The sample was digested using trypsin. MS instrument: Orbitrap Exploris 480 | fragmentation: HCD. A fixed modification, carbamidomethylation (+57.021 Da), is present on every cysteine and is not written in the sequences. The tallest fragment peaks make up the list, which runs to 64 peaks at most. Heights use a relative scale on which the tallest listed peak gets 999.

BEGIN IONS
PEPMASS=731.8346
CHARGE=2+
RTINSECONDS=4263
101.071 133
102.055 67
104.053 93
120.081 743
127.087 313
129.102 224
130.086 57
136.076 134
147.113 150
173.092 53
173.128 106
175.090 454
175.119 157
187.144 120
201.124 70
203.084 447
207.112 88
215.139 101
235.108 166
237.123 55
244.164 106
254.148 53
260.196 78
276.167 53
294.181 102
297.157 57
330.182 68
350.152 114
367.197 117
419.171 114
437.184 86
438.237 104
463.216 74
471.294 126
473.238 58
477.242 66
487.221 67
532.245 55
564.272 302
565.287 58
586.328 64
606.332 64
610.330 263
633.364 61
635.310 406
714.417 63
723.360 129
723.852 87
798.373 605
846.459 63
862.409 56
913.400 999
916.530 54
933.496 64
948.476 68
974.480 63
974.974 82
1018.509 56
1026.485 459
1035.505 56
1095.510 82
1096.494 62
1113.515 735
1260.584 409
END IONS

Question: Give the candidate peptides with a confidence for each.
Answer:
1) AMFSLDYASNSTR 0.99

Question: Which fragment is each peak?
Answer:
175.12 → y1
276.17 → y2
477.24 → y4
564.27 → y5
635.31 → y6
798.37 → y7
913.40 → y8
1026.49 → y9
1113.52 → y10
1260.58 → y11
203.08 → b2
350.15 → b3
437.18 → b4
1095.51 → y10-H2O
1096.49 → y10-NH3
419.17 → b4-H2O
175.09 → a2
173.13 → internal-SL-CO
201.12 → internal-SL
207.11 → internal-FS-CO
235.11 → internal-FS
463.22 → internal-FSLD
104.05 → Imm-M
120.08 → Imm-F
136.08 → Imm-Y

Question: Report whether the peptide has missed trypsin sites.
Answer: None were missed.

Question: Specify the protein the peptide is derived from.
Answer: TonB dependent receptor (BILFYP9_04212, A0A6N2X565, Bacteroides intestinalis), residues 445 to 457; the same sequence is also encoded elsewhere (other genes: 7).